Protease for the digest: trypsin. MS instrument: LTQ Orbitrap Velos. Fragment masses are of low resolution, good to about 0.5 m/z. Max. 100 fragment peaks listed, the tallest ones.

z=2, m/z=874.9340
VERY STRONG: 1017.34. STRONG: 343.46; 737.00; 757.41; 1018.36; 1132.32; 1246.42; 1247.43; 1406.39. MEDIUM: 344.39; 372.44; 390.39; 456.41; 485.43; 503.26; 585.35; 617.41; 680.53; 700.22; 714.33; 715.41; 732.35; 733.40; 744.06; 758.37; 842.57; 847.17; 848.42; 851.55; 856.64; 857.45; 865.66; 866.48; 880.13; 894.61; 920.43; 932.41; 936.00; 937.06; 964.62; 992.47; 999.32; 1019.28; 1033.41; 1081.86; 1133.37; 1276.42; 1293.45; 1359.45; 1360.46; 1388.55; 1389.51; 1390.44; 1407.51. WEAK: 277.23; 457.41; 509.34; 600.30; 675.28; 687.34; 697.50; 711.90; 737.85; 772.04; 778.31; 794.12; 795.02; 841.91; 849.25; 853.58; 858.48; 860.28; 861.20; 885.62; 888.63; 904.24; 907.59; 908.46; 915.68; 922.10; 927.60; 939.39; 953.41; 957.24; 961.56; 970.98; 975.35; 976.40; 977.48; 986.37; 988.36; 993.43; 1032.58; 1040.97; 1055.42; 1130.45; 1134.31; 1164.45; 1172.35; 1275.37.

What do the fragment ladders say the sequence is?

Precursor (2+) at m/z 874.9340: neutral mass 1747.853 Da.

y series, reading in from the C-terminus, initial value water plus a proton (19.018):
y 343.46: +324.44 = an open gap
y 456.41: +112.95 = L/I
y 585.35: +128.94 = E
y 700.22: +114.87 = D
y 757.41: +57.19 = G
y 920.43: +163.02 = Y
y 1017.34: +96.91 = P
y 1132.32: +114.98 = D
y 1246.42: +114.10 = N
y 1359.45: +113.03 = L/I
From the last y ion up to MH+: 389.41 = an open gap

b series, read from the N-terminus, beginning at a proton (1.007):
b2 277.23: +276.22 = a gap that may be E + F, or E + M(+15.99), or L/I + Y (this step gives no order)
b3 390.39: +113.16 = L/I
b4 503.26: +112.87 = L/I
b5 617.41: +114.15 = N
b6 732.35: +114.94 = D
b8 992.47: +260.12 = a gap that may be E + M, or F + L/I, or L/I + M(+15.99), or P + Y (this step gives no order)
b10 1164.45: +171.98 = a gap that may be A + T, or D + G (this step gives no order)
b11 1293.45: +129.00 = E
b12 1406.39: +112.94 = L/I
Final b -> MH+ less water: 324.46 = an open gap

What the steps support is {276.22}LLNDPYGDEL{324.44}; they leave the rest open. I and L are not distinguished.

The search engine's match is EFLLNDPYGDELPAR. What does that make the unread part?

Gap 276.22 -> EF (276.111)
Gap 324.44 -> PAR (324.191)
Its calculated mass is 1747.842 Da, and the precursor gives 1747.853.

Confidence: probable
Fragment ions:
b(2)	277.23
y(3)	343.46
b(3)	390.39
y(4)	456.41
y(4) isotope	457.41
b(4)	503.26
y(5)	585.35
b(5)-NH3	600.30
b(5)	617.41
y(12)++	680.53
y(6)	700.22
b(6)-H2O	714.33
b(6)	732.35
b(6) isotope	733.40
y(13)++	737.00
y(7)	757.41
y(7) isotope	758.37
y(8)	920.43
b(8)-NH3	975.35
b(8)	992.47
b(8) isotope	993.43
y(9)	1017.34
y(9) isotope	1018.36
b(9)-NH3	1032.58
y(10)	1132.32
y(10) isotope	1133.37
b(10)	1164.45
y(11)	1246.42
y(11) isotope	1247.43
b(11)	1293.45
y(12)	1359.45
y(12) isotope	1360.46
b(12)-H2O	1388.55
b(12)-NH3	1389.51
b(12)-NH3 isotope	1390.44
b(12)	1406.39
b(12) isotope	1407.51